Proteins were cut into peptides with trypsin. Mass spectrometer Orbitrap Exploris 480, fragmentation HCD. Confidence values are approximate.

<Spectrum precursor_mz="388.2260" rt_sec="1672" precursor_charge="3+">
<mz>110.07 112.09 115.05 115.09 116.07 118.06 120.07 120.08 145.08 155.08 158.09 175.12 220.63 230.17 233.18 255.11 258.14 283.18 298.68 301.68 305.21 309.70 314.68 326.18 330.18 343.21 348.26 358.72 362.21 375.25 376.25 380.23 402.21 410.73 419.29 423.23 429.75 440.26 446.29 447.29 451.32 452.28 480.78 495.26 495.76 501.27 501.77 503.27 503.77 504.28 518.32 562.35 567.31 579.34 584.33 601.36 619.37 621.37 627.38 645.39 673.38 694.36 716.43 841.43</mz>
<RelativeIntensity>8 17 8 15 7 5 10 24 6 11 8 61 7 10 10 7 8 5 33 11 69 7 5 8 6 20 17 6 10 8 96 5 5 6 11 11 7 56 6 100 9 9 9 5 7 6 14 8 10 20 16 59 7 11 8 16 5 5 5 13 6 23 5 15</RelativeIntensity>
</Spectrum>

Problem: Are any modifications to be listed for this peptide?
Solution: Yes, record a TMTpro tag on the N-terminus.

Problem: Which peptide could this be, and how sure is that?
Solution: (tmtpro)-FDRPPAR
Confidence in the match: near certain, 99%

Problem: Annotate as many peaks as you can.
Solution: 175.12 y1, 343.21 y3, 440.26 y4, 220.63 y4++, 298.68 y5++, 452.28 b1, 567.31 b2, 362.21 b3++, 410.73 b4++, 158.09 y1-NH3, 326.18 y3-NH3, 423.23 y4-NH3, 579.34 y5-NH3, 694.36 y6-NH3, 112.09 immonium R-NH3, 120.08 immonium F, 305.21 whole tag

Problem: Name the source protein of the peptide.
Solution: Serine/arginine-rich splicing factor 7 (SRSF7, Q16629), residues 91 to 97.

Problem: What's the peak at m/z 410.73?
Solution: For m/z 410.73, the assignment is b4++: the first 4 residues (FDRP), charge 2+.

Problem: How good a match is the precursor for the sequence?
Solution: Expected m/z 388.2266; deviation -1.5 ppm.